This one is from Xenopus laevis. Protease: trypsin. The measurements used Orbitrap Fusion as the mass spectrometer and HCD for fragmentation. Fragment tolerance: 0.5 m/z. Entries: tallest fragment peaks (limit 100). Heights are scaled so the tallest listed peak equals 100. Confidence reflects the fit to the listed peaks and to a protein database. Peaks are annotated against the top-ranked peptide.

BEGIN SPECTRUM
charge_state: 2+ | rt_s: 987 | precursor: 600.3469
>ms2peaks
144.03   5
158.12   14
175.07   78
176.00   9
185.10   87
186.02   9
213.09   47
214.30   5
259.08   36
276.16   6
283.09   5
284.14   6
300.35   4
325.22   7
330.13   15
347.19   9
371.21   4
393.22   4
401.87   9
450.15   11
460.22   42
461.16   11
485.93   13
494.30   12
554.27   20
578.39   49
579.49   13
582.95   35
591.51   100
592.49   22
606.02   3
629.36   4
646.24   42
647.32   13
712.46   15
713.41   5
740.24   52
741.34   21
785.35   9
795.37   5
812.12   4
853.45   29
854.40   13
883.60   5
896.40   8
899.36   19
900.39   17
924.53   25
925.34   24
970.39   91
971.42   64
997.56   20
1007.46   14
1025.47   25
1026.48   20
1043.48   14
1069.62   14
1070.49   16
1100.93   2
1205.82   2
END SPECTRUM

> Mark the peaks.
| m/z | ion |
|---|---|
| 175.07 | y1 +R |
| 276.16 | y2 +T |
| 347.19 | y3 +A |
| 460.22 | y4 +I |
| 646.24 | y6 +GE |
| 401.87 | y7++ +R |
| 494.30 | y9++ +AN |
| 213.09 | b2 +LV |
| 284.14 | b3 +A |
| 554.27 | b5 +NR |
| 740.24 | b7 +GE |
| 853.45 | b8 +I |
| 924.53 | b9 +A |
| 1025.47 | b10 +T |
| 158.12 | y1-NH3 |
| 259.08 | y2-NH3 |
| 330.13 | y3-NH3 |
| 629.36 | y6-NH3 |
| 785.35 | y7-NH3 |
| 899.36 | y8-NH3 |
| 1007.46 | b10-H2O |
| 185.10 | a2 |
| 997.56 | a10 |
| 591.51 | p-H2O++ |
| 461.16 | y4 M+1 |
| 647.32 | y6 M+1 |
| 741.34 | b7 M+1 |
| 854.40 | b8 M+1 |
| 1026.48 | b10 M+1 |

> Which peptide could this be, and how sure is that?
LVANRGEIATR (confidence 0.99)

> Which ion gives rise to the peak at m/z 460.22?
The peak at m/z 460.22 comes from y4, that is, the last 4 residues (IATR), charge 1+.

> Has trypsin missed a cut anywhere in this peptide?
No cut occurred after R5, so the count is 1.

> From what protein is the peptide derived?
Pyruvate carboxylase (LOC108715122, A0A1L8GCZ4), residues 41 to 51 (other genes whose proteins hold it: 1).

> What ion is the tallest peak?
That's p-H2O++ at m/z 591.51, in other words the whole peptide after loss of water.